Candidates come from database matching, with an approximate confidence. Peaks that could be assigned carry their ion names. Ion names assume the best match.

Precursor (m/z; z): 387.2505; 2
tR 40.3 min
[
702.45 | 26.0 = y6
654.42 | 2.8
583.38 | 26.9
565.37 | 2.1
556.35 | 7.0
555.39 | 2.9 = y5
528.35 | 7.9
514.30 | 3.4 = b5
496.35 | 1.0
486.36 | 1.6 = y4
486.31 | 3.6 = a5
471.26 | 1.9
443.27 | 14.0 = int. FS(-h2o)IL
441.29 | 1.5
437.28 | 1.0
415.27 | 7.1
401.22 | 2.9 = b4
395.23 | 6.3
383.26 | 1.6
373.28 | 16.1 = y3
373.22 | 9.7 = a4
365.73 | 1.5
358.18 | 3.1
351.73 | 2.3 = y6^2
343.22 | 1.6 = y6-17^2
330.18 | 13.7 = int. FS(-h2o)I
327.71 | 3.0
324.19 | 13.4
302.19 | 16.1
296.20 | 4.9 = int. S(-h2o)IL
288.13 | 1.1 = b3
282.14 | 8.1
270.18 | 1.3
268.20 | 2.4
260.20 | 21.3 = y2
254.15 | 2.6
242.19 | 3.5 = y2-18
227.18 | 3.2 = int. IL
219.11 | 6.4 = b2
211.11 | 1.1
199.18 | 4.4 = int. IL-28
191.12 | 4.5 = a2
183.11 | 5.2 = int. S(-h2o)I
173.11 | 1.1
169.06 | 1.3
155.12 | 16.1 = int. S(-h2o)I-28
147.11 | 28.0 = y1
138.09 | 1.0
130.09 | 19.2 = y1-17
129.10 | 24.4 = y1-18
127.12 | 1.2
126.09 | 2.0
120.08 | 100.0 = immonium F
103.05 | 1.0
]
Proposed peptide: AFS(-h2o)ILLK
Estimated probability: 0.85
Runners-up: AFS(-h2o)LILK, probability 0.05
Mass alone cannot separate the I and L versions.
Mods: dehydration on S3 | Chemical formula: C39H64N8O8 | Explained intensity: 73%

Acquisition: Protease: trypsin. Peptides were fragmented with HCD.